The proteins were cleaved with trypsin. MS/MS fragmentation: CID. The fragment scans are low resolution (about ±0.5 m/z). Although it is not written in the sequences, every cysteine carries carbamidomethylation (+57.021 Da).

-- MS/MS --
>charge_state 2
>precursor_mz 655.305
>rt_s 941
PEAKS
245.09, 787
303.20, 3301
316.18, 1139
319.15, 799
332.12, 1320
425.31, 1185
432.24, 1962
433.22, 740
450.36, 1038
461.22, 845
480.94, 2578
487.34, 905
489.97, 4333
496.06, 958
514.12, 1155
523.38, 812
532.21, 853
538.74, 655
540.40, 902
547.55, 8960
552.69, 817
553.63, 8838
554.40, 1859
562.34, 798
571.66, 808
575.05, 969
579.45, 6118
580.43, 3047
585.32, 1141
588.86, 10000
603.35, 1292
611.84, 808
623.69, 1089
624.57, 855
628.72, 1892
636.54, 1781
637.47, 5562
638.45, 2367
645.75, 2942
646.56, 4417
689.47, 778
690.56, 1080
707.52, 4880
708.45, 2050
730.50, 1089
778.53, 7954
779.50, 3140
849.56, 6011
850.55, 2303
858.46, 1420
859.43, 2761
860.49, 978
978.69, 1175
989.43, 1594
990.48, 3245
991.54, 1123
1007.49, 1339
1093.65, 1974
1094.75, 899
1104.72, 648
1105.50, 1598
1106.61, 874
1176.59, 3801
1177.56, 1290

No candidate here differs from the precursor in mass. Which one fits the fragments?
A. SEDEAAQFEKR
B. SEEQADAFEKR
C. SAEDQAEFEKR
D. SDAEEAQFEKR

A
Matching the b and y ions to the spectrum gives 17 for A, 7 for B, 7 for C and 10 for D.

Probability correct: 99%
Peak identities:
* 303.20 = y2
* 432.24 = y3
* 579.45 = y4
* 707.52 = y5
* 778.53 = y6
* 849.56 = y7
* 425.31 = y7²⁺
* 978.69 = y8
* 489.97 = y8²⁺
* 1093.65 = y9
* 547.55 = y9²⁺
* 611.84 = y10²⁺
* 332.12 = b3
* 461.22 = b4
* 532.21 = b5
* 603.35 = b6
* 1007.49 = b9
* 562.34 = y4-NH3
* 689.47 = y5-H2O
* 585.32 = b6-H2O
* 989.43 = b9-H2O
* 990.48 = b9-NH3
* 646.56 = precursor-H2O²⁺
* 580.43 = y4 iso1
* 708.45 = y5 iso1
* 779.50 = y6 iso1
* 850.55 = y7 iso1
* 991.54 = b9-NH3 iso1
* 1094.75 = y9 iso1